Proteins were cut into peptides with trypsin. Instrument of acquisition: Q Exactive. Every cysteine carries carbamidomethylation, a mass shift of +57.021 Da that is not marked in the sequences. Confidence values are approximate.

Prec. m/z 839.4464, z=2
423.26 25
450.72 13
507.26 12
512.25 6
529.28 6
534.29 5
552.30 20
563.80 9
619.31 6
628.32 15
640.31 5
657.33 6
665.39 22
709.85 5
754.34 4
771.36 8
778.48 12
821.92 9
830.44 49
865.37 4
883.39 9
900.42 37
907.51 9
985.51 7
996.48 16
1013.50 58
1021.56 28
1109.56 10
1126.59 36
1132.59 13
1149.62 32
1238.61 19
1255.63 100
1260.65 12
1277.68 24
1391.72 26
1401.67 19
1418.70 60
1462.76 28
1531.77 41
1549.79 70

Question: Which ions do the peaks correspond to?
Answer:
* 423.26 = y3 +YLK
* 552.30 = y4 +E
* 665.39 = y5 +L
* 778.48 = y6 +I
* 907.51 = y7 +E
* 1021.56 = y8 +N
* 1149.62 = y9 +Q
* 1277.68 = y10 +Q
* 1391.72 = y11 +N
* 1462.76 = y12 +A
* 1549.79 = y13 +S
* 657.33 = b6
* 900.42 = b8 +NE
* 450.72 = b8(2+)
* 1013.50 = b9 +I
* 507.26 = b9(2+)
* 1126.59 = b10 +L
* 563.80 = b10(2+)
* 1255.63 = b11 +E
* 628.32 = b11(2+)
* 1418.70 = b12 +Y
* 709.85 = b12(2+)
* 1531.77 = b13 +L
* 534.29 = y4-18
* 1132.59 = y9-17
* 1260.65 = y10-17
* 512.25 = b5-17
* 640.31 = b6-17
* 754.34 = b7-17
* 883.39 = b8-17
* 996.48 = b9-17
* 1109.56 = b10-17
* 1238.61 = b11-17
* 619.31 = b11-18(2+)
* 1401.67 = b12-17
* 985.51 = a9
* 830.44 = prec-18(2+)

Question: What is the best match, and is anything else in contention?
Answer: KSANQQNEILEYLK, high

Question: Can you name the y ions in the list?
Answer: y3, y4, y5, y6, y7, y8, y9, y10, y11, y12 and y13.

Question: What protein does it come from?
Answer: At1g63610 (F24D7.19, Q9CAC8), residues 235 to 248 (not unique: other genes encoding it, 3).

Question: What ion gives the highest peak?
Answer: The peak at m/z 1255.63 is the ion b11, which here means the first 11 residues (KSANQQNEILE), charge 1+.